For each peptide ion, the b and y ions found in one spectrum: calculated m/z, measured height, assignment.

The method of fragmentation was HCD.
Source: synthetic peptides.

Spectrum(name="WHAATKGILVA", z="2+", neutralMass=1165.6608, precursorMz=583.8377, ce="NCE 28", mass=[189.123,302.207,324.146,395.183,433.238,466.220,489.780,490.798,539.314,567.267,772.493,843.530,865.468,978.552,980.589], ab=[171,73,1000,219,122,73,415,585,829,73,122,708,171,146,49], ann=["y2","y3","b2","b3","b8++","b4","b9++","y10++","b10++","b5","y8","y9","b8","b9","y10"])

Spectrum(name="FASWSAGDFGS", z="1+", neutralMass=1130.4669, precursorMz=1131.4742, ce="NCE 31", mass=[219.113,306.145,310.140,482.188,492.224,553.225,579.256,640.257,822.342,826.337], ab=[729,1000,323,125,271,375,198,271,312,156], ann=["b2","b3","y3","y5","b4","y6","b5","y7","b8","y8"])

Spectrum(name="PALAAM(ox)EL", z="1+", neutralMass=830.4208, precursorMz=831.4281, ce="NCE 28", mass=[169.097,261.145,282.181,353.218,408.180,424.255,479.217,550.254,571.291,663.338,700.333,734.375], ab=[390,60,840,1000,480,980,290,270,600,270,870,60], ann=["b2","y2","b3","b4","y3","b5","y4","y5","b6","y6","b7","y7"])